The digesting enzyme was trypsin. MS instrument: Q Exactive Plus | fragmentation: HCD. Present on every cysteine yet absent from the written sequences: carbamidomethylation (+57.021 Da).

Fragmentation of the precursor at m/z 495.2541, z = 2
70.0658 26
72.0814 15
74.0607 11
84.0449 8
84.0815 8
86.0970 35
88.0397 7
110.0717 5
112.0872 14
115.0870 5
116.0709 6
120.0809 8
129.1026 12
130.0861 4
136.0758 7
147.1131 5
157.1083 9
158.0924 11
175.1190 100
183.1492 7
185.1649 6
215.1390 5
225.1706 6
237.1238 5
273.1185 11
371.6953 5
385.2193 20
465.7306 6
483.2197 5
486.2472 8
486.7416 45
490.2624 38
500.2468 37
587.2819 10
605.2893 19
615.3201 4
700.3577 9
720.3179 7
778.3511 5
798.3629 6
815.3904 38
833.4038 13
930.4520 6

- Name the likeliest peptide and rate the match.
  1) RIDDSLDR, very high, 99%

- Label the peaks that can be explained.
  86.0970 (Imm-L/I), 88.0397 (Imm-D), 112.0872 (Imm-R-17), 157.1083 (y1-18), 158.0924 (y1-17), 175.1190 (y1), 237.1238 (y4-17^2), 273.1185 (y2-17), 385.2193 (b3), 483.2197 (b4-17), 486.2472 (precursor-18^2), 486.7416 (precursor-17^2), 490.2624 (y4), 500.2468 (b4), 587.2819 (b5), 605.2893 (y5), 700.3577 (b6), 720.3179 (y6), 798.3629 (b7-17), 815.3904 (b7), 833.4038 (y7)

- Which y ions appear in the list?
  y1, y4, y5, y6 and y7.

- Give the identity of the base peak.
  The m/z 175.1190 peak is y1, meaning the last residue (R), charge 1+.